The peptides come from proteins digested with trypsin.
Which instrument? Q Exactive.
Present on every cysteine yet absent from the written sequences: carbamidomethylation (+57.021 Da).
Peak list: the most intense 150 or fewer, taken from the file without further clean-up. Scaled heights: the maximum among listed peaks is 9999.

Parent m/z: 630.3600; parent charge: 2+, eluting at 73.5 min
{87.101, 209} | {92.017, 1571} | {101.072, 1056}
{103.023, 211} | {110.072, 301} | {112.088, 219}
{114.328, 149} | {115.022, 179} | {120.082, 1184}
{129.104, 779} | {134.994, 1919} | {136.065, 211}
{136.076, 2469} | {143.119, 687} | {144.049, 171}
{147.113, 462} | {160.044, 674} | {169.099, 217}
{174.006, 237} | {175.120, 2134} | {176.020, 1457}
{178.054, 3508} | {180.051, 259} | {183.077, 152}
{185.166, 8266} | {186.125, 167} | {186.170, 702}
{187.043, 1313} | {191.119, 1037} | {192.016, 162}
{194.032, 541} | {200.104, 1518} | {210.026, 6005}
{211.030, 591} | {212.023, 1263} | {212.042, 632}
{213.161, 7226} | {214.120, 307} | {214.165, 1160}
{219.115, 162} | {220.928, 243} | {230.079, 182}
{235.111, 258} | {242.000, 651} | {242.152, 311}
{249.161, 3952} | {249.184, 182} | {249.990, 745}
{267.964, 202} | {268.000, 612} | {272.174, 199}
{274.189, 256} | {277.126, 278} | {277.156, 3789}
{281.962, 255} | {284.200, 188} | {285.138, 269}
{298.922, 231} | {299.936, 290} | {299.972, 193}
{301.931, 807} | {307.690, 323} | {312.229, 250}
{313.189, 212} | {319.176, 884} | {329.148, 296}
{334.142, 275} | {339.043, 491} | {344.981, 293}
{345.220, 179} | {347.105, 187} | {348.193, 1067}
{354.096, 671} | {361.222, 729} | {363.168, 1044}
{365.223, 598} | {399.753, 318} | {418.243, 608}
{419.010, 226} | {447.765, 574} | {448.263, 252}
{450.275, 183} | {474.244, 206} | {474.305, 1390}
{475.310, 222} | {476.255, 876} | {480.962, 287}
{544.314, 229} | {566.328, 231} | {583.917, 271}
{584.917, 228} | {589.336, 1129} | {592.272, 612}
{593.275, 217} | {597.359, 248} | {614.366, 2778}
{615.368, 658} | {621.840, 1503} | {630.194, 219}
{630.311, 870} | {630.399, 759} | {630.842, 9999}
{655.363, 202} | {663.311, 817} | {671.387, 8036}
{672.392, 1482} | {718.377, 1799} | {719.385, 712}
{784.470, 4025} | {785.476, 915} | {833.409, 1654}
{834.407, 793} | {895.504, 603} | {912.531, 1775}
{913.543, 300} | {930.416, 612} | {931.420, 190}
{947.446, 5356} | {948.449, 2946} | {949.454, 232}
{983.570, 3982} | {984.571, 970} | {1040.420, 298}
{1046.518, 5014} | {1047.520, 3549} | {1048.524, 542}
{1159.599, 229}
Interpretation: IYAQLGPVVSGR - 99%
PTMs: none
Molecular formula: C57H94N16O16
Mass error: +1.6 ppm
Intensity explained: 32%
Bond coverage: 8 of 11
Cleavage: one end was not made by the enzyme
Order taken from the database: I1-Y2, P7-V8, S10-G11
Annotated peaks:
  671.387 y7
  784.470 y8
  983.570 y10
  249.161 a2
  277.156 b2
  614.366 y6
  136.076 imm Y
  175.120 y1
  912.531 y9
  672.392 y7 iso1
  589.336 b5
  348.193 b3
  101.072 imm Q
  363.168 int YAQ
  984.571 y10 iso1
  785.476 y8 iso1
  319.176 y3
  476.255 b4
  615.368 y6 iso1
  418.243 y4
  895.504 y9-NH3
  447.765 y9-H2O++
  307.690 y6++
  448.263 y9-H2O++ iso1
  112.088 imm R-NH3
  313.189 int AQL